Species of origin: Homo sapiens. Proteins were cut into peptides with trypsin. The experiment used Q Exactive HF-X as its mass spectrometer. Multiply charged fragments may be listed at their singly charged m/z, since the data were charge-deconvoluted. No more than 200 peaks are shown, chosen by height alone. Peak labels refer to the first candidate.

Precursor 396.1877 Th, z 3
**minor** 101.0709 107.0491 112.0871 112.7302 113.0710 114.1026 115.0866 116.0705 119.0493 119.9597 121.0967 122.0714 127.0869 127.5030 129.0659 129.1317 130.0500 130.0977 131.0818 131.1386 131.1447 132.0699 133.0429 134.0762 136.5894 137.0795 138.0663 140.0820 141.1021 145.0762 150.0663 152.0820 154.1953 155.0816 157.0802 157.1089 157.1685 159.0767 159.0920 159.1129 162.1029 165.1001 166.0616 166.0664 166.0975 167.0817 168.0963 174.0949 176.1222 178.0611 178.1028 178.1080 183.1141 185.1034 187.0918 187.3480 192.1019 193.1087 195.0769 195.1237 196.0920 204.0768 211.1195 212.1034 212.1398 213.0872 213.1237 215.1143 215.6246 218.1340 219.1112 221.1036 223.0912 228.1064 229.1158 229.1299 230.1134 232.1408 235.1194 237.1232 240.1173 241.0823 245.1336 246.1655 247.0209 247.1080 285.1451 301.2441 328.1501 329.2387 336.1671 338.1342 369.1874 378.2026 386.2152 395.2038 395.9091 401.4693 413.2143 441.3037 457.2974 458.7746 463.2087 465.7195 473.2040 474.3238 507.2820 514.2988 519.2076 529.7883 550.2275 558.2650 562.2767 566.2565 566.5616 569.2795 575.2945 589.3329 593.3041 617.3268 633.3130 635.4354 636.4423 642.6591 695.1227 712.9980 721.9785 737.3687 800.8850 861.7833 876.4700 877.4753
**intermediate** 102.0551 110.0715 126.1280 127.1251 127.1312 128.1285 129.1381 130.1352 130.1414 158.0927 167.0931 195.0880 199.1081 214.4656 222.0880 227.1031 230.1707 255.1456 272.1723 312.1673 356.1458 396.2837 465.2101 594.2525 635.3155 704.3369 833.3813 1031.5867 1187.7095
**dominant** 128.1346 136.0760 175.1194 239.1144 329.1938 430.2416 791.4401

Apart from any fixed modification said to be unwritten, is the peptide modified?
No, there is none to report.

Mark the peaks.
102.0551 → immonium E
110.0715 → immonium H
112.0871 → immonium R-NH3
126.1280 → reporter ion
127.0869 → int(GP-CO)
127.1251 → reporter ion
127.1312 → reporter ion
128.1285 → reporter ion
128.1346 → reporter ion
129.1317 → reporter ion
129.1381 → reporter ion
130.1352 → reporter ion
130.1414 → reporter ion
131.0818 → int(TG-CO)
131.1386 → reporter ion
131.1447 → reporter ion
136.0760 → immonium Y
136.5894 → y2++
137.0795 → immonium Y iso1
155.0816 → int(GP)
157.1089 → y1-H2O
158.0927 → y1-NH3
159.0767 → int(TG)
165.1001 → y3++
175.1194 → y1
176.1222 → y1 iso1
199.1081 → int(PE-CO)
211.1195 → a2
215.6246 → y4++
221.1036 → b2-H2O
227.1031 → int(PE)
228.1064 → int(PE) iso1
235.1194 → int(HP)
239.1144 → b2
240.1173 → b2 iso1
255.1456 → y2-NH3
272.1723 → y2
312.1673 → y3-NH3
329.1938 → y3
336.1671 → b3
338.1342 → int(PEE-H2O)
356.1458 → int(PEE)
413.2143 → y4-NH3
430.2416 → y4
465.2101 → b4
465.7195 → y8-H2O++
519.2076 → int(PEEY)
566.2565 → a5
575.2945 → y5-H2O
593.3041 → y5
594.2525 → b5
704.3369 → y6-H2O
833.3813 → y7-H2O

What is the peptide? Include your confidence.
THPEEYTGPR
Match confidence: 99%

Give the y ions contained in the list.
y1, y2, y3, y4 and y5.

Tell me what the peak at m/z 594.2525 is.
Ion b5 is the peak at m/z 594.2525: the first 5 residues (THPEE), charge 1+.

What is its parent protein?
Protein disulfide-isomerase A2 (PDIA2, Q13087), residues 129 to 138.

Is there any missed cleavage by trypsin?
Missed sites: 0.